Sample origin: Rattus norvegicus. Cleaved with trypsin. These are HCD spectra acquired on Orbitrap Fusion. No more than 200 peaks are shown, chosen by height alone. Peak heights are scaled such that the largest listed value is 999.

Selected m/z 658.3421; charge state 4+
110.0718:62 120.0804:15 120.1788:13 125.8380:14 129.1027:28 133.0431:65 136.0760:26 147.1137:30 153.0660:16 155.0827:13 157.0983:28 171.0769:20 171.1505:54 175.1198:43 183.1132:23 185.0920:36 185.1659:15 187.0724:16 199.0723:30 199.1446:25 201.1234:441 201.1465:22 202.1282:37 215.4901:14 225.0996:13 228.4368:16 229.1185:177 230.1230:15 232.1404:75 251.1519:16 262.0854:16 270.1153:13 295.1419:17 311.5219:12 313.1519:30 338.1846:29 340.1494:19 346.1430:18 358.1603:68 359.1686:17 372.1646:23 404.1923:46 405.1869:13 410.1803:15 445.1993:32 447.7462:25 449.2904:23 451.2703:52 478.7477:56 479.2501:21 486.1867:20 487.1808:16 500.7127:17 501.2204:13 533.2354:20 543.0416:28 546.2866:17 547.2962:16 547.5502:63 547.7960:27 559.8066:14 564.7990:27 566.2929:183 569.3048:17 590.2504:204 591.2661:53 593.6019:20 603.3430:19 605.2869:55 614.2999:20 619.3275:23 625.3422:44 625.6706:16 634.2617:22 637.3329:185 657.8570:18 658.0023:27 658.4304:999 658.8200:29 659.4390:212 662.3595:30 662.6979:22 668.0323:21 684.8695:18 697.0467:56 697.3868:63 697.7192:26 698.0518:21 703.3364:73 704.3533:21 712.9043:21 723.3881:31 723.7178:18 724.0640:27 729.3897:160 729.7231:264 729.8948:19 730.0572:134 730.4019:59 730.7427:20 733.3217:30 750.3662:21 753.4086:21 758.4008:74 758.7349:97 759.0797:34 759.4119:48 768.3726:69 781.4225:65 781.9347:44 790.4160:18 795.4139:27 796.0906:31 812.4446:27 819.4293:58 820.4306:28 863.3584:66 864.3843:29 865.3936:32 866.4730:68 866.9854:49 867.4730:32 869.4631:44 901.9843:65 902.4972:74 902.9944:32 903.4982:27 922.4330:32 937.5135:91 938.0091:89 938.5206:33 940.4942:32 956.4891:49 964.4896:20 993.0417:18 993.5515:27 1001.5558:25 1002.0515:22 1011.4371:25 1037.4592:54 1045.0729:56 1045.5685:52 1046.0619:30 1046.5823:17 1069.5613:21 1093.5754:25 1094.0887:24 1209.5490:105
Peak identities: 201.1234 (a2), 729.7231 (y21 3+ iso1), 229.1185 (b2), 729.3897 (y21 3+), 730.0572 (y21 3+ iso2), 758.7349 (y22 3+ iso1), 937.5135 (y18 2+), 938.0091 (y18 2+ iso1), 758.4008 (y22 3+), 866.4730 (y16 2+), 358.1603 (b3), 901.9843 (y17 2+), 781.4225 (y14 2+), 697.3868 (y20 3+ iso1), 110.0718 (H immonium), 819.4293 (y8), 1045.0729 (y20 2+), 697.0467 (y20 3+), 478.7477 (y9 2+), 1045.5685 (y20 2+ iso1), 451.2703 (internal IIHS), 956.4891 (y9), 625.3422 (y18 3+), 202.1282 (a2 iso1), 445.1993 (b4), 1046.0619 (y20 2+ iso2), 313.1519 (internal PSQ), 147.1137 (y1), 338.1846 (internal IHS), 129.1027 (y1-H2O), 820.4306 (y8 iso1), 993.5515 (y19-NH3 2+ iso1), 697.7192 (y20 3+ iso2), 1001.5558 (y19 2+), 1093.5754 (y21 2+), 1002.0515 (y19 2+ iso1), 479.2501 (y9 2+ iso1), 668.0323 (y19 3+), 1069.5613 (y10), 712.9043 (y13 2+), 698.0518 (y20 3+ iso3), 340.1494 (b3-H2O), 603.3430 (y6), 993.0417 (y19-NH3 2+), 295.1419 (internal PSQ-H2O), 230.1230 (b2 iso1)
Peptide candidates:
  DLESPSQAAGIHLEIIHSEASANLK (99%)
Chemical formula: C113H184N32O40
Monoisotopic mass: 2629.3348 Da
Neutral mass: 2629.339 Da
Residues whose order the peaks leave open: D1-L2, G10-I11, L13-I15, S18-E19, A20-L24